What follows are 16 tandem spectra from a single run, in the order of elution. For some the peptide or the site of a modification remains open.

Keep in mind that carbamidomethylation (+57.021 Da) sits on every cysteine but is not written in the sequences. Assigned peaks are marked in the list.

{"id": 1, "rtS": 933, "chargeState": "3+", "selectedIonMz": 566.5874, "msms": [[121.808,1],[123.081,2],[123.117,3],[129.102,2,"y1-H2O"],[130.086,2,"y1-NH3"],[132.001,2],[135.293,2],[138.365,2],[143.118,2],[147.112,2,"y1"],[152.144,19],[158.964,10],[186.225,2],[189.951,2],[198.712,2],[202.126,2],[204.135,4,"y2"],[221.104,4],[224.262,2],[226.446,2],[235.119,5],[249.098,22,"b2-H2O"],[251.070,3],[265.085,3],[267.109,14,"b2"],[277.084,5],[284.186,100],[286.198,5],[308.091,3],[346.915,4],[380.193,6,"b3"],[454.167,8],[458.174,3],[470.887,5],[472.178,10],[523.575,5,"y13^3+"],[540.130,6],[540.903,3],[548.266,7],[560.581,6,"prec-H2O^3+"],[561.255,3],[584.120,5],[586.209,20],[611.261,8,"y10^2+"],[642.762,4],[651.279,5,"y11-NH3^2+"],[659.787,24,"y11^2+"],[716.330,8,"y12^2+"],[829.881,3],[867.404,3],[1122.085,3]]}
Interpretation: EHIPHTEQQDQEGK, carrying a sodium ion in place of a proton (+21.982 Da) at an undetermined site (0.40); anything else (0.60)

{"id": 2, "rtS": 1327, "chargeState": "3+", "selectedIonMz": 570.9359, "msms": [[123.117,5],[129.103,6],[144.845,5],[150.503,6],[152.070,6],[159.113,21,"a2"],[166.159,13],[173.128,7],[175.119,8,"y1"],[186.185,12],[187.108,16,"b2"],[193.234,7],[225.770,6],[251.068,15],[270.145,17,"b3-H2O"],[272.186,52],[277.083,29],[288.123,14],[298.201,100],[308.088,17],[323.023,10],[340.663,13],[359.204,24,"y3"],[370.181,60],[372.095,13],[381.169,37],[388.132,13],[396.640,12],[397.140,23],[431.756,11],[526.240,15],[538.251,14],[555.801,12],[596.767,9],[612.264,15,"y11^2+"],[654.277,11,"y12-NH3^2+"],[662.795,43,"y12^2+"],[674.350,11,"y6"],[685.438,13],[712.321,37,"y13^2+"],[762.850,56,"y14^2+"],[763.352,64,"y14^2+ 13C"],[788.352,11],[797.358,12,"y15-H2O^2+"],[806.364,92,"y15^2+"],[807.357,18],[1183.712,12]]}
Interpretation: VSTVTTHSSDSEVPSR with a sodium ion in place of a proton (+21.982 Da) (unlocalised) (0.90)

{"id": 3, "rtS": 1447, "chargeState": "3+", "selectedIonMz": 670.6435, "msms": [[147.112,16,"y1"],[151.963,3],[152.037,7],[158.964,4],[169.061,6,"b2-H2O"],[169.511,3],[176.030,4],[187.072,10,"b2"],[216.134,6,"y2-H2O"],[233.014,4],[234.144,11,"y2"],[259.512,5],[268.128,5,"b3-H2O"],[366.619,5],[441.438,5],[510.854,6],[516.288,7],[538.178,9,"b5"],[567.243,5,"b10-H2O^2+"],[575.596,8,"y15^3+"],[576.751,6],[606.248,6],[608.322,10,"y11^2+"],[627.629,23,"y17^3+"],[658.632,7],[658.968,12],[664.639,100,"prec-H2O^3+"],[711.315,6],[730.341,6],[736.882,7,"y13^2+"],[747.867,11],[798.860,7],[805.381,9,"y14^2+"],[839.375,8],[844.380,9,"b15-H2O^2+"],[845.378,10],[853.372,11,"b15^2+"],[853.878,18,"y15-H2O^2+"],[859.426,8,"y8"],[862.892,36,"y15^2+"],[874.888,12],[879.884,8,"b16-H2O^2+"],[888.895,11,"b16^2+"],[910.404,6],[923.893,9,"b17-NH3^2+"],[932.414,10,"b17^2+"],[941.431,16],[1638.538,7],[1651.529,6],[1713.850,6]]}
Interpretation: EGVDDQESLRPSNQQASK + a sodium ion in place of a proton (+21.982 Da) (site open) (0.90)

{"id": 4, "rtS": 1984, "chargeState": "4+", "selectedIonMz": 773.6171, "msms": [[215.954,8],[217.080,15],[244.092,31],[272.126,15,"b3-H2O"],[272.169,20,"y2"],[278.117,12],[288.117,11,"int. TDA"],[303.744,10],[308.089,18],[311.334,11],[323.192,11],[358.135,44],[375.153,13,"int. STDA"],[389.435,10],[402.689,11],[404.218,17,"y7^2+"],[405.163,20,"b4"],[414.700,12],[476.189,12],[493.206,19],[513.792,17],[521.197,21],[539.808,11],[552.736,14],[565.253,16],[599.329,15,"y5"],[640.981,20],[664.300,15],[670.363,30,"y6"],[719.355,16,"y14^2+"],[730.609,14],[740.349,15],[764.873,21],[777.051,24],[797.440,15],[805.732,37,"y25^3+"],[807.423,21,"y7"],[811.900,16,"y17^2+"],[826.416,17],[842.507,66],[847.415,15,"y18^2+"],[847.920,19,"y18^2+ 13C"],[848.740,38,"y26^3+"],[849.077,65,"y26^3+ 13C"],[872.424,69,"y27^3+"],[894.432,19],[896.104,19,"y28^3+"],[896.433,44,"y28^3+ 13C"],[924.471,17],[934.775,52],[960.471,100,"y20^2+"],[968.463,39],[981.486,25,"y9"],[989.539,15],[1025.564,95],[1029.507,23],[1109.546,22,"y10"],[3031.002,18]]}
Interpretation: TSTDAAESSALHPEAGGAGGLTQSSHAAQQPR isolated at M+1 (0.90)

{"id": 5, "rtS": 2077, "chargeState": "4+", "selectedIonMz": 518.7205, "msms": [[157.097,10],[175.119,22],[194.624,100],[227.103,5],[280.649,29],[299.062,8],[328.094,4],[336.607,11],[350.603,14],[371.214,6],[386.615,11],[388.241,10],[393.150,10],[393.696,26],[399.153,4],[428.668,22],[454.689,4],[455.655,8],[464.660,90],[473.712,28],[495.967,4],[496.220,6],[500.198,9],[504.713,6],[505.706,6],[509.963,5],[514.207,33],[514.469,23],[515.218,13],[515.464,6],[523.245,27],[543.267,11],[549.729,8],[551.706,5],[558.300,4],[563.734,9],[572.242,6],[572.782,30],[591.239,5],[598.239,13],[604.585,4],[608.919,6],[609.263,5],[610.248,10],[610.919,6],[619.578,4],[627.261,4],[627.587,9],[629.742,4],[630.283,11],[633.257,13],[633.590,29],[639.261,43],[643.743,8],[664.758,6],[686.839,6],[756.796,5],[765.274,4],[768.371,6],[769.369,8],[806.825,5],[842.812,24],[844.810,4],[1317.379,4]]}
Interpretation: unassigned

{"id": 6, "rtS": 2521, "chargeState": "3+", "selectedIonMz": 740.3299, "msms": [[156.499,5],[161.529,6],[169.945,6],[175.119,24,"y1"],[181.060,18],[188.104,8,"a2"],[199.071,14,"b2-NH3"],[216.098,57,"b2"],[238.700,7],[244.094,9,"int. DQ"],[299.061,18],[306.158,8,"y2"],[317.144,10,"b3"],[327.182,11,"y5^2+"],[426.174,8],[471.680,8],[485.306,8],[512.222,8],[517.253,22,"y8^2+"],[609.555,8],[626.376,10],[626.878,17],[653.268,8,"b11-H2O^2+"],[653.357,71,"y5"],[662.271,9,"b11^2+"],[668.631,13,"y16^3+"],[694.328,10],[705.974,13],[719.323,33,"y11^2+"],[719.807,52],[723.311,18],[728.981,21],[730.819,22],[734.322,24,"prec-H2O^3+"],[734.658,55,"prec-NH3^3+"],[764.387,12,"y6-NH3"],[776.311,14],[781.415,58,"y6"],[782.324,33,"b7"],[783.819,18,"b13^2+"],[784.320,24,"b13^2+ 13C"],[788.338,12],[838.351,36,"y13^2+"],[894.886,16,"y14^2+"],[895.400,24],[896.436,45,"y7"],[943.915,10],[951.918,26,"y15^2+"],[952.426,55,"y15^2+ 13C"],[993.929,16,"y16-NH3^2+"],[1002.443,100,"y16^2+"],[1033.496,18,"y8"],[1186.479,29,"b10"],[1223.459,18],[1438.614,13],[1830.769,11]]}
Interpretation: SQTNLTDCPFHDQPHLMR + a sodium ion in place of a proton (+21.982 Da) (site open) (0.90)

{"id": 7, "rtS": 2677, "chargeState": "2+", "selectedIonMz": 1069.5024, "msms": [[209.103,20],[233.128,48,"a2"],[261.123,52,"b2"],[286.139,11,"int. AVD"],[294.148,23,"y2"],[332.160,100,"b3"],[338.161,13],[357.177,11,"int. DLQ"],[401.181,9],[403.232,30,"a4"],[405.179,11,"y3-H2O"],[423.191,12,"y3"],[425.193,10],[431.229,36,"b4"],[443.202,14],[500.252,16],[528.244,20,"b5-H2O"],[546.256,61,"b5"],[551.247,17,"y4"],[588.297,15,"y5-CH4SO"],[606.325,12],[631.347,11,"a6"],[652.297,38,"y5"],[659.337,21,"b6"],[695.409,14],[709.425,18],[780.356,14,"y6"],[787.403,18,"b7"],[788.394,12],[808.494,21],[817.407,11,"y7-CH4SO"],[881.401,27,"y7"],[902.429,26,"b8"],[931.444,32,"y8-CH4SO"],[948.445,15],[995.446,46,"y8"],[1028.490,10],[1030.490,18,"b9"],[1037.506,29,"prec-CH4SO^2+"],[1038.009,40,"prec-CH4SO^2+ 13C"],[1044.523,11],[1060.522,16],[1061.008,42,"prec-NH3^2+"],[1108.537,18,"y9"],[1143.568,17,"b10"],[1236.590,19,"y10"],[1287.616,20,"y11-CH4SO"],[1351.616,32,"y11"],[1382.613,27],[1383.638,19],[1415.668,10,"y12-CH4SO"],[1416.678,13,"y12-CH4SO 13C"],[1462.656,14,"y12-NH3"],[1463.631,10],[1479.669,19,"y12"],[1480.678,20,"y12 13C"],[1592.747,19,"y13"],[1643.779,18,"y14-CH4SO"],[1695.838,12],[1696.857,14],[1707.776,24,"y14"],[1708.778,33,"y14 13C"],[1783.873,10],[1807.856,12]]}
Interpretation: PYAVDLQDQINTQTQEM(ox)K (0.99)

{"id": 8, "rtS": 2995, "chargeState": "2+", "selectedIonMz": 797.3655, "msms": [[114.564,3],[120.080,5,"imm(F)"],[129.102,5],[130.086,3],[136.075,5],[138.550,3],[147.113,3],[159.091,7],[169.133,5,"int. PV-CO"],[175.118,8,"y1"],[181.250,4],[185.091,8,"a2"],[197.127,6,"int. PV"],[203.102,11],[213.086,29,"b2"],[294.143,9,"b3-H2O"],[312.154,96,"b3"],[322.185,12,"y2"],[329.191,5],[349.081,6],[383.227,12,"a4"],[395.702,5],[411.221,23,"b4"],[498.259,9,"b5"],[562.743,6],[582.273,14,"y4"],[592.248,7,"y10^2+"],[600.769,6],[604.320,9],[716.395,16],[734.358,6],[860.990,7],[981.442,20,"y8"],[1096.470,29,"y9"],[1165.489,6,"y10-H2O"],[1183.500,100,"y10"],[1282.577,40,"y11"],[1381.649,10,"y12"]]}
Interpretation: DPVVSN(deam)GNLDMEFR (0.99)

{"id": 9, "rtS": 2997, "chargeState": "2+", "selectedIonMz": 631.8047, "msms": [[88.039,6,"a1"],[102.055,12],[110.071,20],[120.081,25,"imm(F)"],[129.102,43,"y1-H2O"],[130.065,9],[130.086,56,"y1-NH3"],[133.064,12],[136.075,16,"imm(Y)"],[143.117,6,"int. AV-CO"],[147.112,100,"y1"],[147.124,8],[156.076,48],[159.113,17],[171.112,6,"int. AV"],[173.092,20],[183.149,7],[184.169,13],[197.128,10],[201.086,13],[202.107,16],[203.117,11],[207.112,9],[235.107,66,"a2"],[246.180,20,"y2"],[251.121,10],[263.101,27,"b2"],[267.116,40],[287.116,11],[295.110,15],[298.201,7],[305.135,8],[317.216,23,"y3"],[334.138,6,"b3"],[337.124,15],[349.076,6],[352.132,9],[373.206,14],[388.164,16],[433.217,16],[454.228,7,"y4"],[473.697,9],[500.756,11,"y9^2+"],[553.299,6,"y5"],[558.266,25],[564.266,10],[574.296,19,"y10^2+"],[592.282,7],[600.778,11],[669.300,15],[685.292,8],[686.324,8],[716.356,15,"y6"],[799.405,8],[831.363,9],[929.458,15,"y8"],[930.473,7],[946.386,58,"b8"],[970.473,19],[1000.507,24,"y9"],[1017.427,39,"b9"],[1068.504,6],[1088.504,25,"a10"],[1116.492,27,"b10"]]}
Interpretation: DFANVYVDAVK and a sodium ion in place of a proton (+21.982 Da), position not fixed by the fragments (0.90)

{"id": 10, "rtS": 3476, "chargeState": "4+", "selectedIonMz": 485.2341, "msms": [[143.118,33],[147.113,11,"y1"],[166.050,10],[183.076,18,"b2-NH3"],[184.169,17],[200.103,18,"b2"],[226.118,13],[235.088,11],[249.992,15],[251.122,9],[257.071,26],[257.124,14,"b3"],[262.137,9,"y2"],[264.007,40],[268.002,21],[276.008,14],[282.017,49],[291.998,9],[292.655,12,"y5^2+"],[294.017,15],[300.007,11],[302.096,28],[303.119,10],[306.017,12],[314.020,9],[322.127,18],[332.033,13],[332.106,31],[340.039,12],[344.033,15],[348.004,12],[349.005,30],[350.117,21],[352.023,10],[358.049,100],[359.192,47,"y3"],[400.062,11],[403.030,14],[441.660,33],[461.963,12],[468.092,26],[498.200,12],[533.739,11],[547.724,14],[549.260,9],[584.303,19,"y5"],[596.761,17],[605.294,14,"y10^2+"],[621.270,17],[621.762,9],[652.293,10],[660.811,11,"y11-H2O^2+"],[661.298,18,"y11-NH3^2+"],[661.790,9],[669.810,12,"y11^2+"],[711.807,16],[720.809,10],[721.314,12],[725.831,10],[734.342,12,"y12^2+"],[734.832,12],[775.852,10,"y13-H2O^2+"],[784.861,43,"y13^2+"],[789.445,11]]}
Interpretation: AQGLTEEDIVFLPQPDK and a calcium ion in place of two protons (+37.947 Da), position not fixed by the fragments (0.90)

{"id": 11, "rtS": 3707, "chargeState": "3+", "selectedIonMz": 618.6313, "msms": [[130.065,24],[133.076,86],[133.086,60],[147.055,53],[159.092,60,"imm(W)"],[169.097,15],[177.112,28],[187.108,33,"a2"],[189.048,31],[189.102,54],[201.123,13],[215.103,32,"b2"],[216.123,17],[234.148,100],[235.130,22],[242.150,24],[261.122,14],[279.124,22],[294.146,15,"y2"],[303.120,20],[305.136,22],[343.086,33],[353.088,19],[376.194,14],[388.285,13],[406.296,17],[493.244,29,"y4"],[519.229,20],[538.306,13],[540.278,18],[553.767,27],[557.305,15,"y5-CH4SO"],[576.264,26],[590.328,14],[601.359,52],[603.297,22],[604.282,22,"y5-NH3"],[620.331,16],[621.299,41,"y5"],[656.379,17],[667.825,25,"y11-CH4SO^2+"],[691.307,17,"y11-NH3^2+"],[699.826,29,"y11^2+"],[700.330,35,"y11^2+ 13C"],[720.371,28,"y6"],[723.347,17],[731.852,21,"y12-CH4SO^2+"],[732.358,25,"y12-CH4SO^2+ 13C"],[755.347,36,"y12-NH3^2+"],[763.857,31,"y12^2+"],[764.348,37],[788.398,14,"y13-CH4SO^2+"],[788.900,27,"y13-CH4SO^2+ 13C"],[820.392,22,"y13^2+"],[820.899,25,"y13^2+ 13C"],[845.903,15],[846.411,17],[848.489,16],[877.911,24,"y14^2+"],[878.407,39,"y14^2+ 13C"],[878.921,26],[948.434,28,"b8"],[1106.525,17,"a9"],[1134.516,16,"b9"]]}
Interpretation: VDLQEINNWVQAQM(ox)K and a sodium ion in place of a proton (+21.982 Da), position not fixed by the fragments (0.90)

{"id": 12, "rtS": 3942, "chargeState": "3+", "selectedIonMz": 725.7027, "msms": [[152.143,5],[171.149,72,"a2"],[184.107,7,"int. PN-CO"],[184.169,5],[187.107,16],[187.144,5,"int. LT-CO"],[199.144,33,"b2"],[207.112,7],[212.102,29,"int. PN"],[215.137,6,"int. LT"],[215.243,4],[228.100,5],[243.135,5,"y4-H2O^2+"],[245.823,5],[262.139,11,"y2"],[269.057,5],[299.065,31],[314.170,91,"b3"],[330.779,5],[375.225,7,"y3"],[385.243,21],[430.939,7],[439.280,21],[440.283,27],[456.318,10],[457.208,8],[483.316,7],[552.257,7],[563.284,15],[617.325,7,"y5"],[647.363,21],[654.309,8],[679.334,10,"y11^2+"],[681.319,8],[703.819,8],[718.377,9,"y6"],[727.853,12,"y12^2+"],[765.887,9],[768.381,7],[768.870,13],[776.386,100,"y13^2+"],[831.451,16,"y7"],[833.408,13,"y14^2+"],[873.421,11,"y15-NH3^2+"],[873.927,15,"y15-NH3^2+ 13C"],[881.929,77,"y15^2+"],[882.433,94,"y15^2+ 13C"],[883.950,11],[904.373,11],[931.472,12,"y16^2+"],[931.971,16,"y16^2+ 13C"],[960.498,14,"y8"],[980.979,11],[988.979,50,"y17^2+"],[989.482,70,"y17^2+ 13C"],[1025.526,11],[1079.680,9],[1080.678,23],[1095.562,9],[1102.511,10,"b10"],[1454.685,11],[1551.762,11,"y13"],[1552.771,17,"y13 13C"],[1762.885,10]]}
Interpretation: VVDVPNPPFDLELTNQLDK with a sodium ion in place of a proton (+21.982 Da); the site is not settled (0.90)

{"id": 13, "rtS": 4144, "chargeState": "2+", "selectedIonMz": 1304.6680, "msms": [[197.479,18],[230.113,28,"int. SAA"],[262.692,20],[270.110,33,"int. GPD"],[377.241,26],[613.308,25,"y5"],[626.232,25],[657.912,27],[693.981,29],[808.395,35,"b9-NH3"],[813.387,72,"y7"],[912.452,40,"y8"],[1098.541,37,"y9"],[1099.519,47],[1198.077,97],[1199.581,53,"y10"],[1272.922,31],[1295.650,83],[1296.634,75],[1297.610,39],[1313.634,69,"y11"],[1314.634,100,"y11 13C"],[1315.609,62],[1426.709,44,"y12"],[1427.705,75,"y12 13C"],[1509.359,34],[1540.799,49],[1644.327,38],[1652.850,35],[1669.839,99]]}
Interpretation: VLGPDSAANLELINTWVAENTNHK isolated at M+2 (0.80); VLGPDSAAN(deam)LELINTWVAENTNHK isolated at M+1 (0.05); anything else (0.15)
A deamidated peptide is hard to tell from a heavier isotope of the unmodified one.

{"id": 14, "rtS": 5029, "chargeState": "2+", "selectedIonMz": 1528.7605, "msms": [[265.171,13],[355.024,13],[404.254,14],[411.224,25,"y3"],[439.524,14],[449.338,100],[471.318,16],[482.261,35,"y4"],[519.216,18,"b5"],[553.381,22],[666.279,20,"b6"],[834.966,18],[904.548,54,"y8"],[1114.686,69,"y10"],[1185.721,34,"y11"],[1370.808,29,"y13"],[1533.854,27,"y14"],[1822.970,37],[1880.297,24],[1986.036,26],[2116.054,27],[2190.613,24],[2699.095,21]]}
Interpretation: GFADQFLYEYSSNYGQAPLPLLVAYTK isolated at M+1 (0.65); GFADQFLYEYSSN(deam)YGQAPLPLLVAYTK (0.20)
A deamidated peptide is hard to tell from a heavier isotope of the unmodified one.

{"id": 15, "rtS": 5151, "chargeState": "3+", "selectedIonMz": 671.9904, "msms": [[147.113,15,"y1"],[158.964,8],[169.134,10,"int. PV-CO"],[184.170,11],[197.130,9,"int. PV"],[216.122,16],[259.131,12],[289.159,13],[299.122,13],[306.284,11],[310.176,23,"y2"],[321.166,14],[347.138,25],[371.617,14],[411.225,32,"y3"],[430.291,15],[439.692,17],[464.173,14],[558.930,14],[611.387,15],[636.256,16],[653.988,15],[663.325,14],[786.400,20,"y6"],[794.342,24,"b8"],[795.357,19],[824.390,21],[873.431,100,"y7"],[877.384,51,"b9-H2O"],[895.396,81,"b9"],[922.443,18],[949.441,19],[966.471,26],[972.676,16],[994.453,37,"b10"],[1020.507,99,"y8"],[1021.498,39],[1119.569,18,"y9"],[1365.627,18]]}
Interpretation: NGPVEGAFTVFSDFLTYK plus a sodium ion in place of a proton (+21.982 Da), site not determined (0.40); anything else (0.60)

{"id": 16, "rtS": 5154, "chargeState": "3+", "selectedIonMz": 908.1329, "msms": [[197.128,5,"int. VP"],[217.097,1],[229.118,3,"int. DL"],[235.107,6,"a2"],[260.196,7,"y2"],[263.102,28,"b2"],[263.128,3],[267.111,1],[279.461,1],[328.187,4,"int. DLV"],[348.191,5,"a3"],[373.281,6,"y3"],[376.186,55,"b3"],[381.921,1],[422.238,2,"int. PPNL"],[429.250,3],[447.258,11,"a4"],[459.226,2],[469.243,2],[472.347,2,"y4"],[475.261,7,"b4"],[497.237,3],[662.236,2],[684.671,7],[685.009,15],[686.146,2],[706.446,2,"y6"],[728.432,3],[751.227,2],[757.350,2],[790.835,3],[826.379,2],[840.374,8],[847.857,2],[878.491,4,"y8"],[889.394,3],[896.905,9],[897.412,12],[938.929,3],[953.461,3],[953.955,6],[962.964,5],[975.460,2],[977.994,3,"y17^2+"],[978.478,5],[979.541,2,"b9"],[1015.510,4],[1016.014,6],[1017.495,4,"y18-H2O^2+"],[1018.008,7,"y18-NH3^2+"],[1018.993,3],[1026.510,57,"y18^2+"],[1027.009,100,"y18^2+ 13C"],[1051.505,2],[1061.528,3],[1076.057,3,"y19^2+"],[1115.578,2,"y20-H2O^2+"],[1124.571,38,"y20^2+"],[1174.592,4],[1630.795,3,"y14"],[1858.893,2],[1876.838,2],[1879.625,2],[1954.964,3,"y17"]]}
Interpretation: FDLVPVPPNLYGDFFTGDAYVILK and a sodium ion in place of a proton (+21.982 Da), position not fixed by the fragments (0.90)

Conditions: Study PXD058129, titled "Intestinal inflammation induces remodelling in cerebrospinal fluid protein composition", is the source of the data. Species: Mus musculus. Mice with colitis induced by dextran sodium sulfate were compared with control mice to test how peripheral intestinal inflammation changes cerebrospinal fluid protein composition. Label-free proteomics was run on single-animal CSF samples. Proteins were subjected to digestion with trypsin. Spectrometer: Q Exactive.